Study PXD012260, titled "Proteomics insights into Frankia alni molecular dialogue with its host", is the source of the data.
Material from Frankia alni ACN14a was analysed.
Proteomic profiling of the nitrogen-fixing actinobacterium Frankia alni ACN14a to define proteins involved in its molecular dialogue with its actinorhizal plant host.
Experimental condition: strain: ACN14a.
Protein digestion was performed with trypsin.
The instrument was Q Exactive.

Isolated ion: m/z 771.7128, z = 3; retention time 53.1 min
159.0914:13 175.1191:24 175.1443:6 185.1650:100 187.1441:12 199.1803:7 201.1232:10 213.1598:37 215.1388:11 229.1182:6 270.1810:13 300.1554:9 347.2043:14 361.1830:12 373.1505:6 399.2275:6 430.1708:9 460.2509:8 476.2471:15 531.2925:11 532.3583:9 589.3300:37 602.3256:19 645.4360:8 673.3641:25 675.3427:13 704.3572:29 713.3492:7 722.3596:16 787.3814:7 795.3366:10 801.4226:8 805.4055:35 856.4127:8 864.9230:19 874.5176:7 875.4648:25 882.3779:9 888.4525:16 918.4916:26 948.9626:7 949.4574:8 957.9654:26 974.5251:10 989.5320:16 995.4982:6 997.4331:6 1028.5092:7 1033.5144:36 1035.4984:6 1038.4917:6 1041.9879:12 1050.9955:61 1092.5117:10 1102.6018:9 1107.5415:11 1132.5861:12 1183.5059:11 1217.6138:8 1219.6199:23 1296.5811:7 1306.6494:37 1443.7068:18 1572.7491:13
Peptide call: VLGEWGVEHSSVDLTDLEATR - 0.90
Mods: none
Formula: C100H157N27O36
Monoisotopic mass: 2312.1285 Da
Mass error: -5.1 ppm
Explained intensity: 71%
Backbone bonds with an ion: 18 of 20
Protein match: Cystathionine gamma-synthase, PLP-dependent (metB, Q0RSL0)
Protein's organism: Frankia alni
Precursor neutral mass: 2312.117 Da
Residues the ladder does not order: G6-V7, A19-T20
Fragment ions: 175.1191 [y_1+]; 347.2043 [y_3+]; 476.2471 [y_4+]; 589.3300 [y_5+]; 704.3572 [y_6+]; 805.4055 [y_7+]; 918.4916 [y_8+]; 1033.5144 [y_9+]; 1132.5861 [y_10+]; 1219.6199 [y_11+]; 1306.6494 [y_12+]; 1443.7068 [y_13+]; 722.3596 [y_13++]; 1572.7491 [y_14+]; 864.9230 [y_16++]; 957.9654 [y_17++]; 1050.9955 [y_19++]; 1107.5415 [y_20++]; 213.1598 [b_2+]; 270.1810 [b_3+]; 399.2275 [b_4+]; 713.3492 [y_13-H2O++]; 856.4127 [y_16-NH3++]; 948.9626 [y_17-H2O++]; 949.4574 [y_17-NH3++]; 1041.9879 [y_19-H2O++]; 185.1650 [a_2+]; 187.1441 [int(LT-CO)]; 201.1232 [int(VE-CO)]; 215.1388 [int(LT)]; 229.1182 [int(VE)]; 300.1554 [int(LGE)]; 373.1505 [int(GEW)]; 430.1708 [int(GEWG)]; 159.0914 [immonium W]